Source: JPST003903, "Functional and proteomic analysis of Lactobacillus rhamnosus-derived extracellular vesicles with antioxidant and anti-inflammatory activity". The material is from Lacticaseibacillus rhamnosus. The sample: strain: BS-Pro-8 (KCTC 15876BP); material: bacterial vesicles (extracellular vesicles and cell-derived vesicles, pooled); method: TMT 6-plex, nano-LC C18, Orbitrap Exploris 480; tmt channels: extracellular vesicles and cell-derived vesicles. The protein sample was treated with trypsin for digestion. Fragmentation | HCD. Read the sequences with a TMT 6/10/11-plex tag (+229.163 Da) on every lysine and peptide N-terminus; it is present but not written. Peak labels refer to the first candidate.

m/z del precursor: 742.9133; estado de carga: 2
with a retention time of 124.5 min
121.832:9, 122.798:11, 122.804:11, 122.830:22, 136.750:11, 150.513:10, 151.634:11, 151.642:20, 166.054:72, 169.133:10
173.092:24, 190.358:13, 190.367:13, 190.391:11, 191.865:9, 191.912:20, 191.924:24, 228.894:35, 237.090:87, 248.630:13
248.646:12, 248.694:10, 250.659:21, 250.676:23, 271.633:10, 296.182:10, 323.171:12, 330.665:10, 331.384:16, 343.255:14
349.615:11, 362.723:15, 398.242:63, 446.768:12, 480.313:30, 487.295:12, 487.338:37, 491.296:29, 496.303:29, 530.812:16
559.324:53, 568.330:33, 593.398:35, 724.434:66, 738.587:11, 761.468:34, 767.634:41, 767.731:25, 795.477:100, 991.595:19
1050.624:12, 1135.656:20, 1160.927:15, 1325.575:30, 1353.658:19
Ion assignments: 166.054 is y(1) +M(+15.99), 237.090 is y(2) +A, 343.255 is b(1) +L, 480.313 is b(2) +H, 593.398 is b(3) +L, 724.434 is b(4) +M, 795.477 is b(5) +A, 446.768 is b(6)^2 +P, 991.595 is b(7) +V, 496.303 is b(7)^2, 1135.656 is b(9) +SG, 568.330 is b(9)^2, 173.092 is y(2)-CH4SO, 487.295 is b(7)-H2O^2, 530.812 is b(8)-H2O^2, 559.324 is b(9)-H2O^2
Matches: {"LHLMAPVSGLAM(+15.99)": "very high, 99%"}
PTMs: oxidation on M12
Chemical formula: C63[13C]4H114N15[15N]O17S2
Monoisotopic mass: 1483.8094 Da
Precursor error: +1.8 ppm
Share of listed intensity explained: 47%
Cleavages seen: 10 of 11
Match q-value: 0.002
Measured neutral mass: 1483.812 Da